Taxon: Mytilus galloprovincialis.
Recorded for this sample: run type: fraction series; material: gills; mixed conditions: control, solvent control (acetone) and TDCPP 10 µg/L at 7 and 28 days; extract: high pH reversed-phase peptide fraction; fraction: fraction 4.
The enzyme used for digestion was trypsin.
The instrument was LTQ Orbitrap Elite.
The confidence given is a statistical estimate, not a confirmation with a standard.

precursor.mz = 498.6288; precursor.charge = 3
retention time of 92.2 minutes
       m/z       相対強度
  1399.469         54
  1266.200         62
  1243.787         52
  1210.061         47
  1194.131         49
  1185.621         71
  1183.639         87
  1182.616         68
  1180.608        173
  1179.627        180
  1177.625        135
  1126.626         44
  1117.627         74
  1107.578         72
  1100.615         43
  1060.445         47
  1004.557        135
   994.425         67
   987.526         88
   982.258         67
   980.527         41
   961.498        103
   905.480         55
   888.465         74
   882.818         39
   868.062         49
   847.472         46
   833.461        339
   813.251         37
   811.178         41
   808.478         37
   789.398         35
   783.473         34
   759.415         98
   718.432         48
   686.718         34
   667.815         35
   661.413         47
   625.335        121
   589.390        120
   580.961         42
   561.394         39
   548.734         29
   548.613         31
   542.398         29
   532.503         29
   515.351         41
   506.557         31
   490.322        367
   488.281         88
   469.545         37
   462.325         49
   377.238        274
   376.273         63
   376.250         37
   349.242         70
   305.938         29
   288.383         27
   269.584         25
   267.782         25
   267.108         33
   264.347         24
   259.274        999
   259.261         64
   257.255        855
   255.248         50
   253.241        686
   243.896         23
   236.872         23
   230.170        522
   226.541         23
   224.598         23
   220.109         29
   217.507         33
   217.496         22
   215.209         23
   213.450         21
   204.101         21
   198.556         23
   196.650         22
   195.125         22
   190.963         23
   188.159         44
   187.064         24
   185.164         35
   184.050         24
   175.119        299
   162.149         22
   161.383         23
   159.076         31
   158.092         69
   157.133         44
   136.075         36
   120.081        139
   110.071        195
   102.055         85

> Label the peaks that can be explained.
y1: 175.12
y3: 661.41
y5: 905.48
y6: 1004.56
b1: 377.24
b2: 490.32
b3: 589.39
b4: 718.43
b5: 833.46
y1-NH3: 158.09
y2-NH3: 515.35
y4-NH3: 759.42
y5-NH3: 888.47
y6-NH3: 987.53
y7-NH3: 1100.62
a1: 349.24
a2: 462.33
a3: 561.39
immonium E: 102.06
immonium F: 120.08
intact tag: 230.17

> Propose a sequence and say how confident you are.
(+229.16)-FLVEDEK(+229.16)R 0.99